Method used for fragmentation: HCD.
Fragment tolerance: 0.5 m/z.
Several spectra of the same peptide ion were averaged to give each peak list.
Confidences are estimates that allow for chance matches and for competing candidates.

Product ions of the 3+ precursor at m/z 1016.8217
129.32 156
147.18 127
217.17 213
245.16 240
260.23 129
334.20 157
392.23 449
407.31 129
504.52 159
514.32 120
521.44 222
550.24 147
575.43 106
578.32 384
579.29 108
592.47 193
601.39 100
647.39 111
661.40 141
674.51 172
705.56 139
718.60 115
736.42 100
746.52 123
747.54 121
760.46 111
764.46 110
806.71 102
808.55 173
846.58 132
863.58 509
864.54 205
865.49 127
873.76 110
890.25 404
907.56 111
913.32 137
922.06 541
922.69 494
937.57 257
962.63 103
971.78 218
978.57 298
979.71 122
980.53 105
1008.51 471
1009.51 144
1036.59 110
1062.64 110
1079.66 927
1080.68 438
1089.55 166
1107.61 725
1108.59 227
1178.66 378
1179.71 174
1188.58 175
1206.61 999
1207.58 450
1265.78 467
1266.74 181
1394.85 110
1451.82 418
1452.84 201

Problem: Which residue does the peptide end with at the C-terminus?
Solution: K = lysine.

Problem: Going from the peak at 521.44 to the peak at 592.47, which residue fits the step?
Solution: The peaks are 71.03 apart, matching alanine (A) with residue mass 71.04.

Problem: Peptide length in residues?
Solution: 29 residues in total.

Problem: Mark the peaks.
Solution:
147.18 y1
260.23 y2
407.31 y3
521.44 y4
592.47 y5
705.56 y6
863.58 y8
978.57 y9
1079.66 y10
1178.66 y11
1265.78 y12
1394.85 y13
873.76 y16++
922.06 y17++
971.78 y18++
661.40 b7
808.55 b8
937.57 b9
1008.51 b10
1107.61 b11
1206.61 b12
575.43 y5-NH3
846.58 y8-NH3
1062.64 y10-NH3
962.63 y18-H2O++
1089.55 b11-H2O
1188.58 b12-H2O
1451.82 y14 or b28++
864.54 y8 isotope
979.71 y9 isotope
1009.51 b10 isotope
1080.68 y10 isotope
1108.59 b11 isotope
1179.71 y11 isotope
1207.58 b12 isotope
1266.74 y12 isotope

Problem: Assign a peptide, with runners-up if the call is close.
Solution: ASDSGDKFEAVVPFM(+15.99)GESVTDGTLANFLK [confident]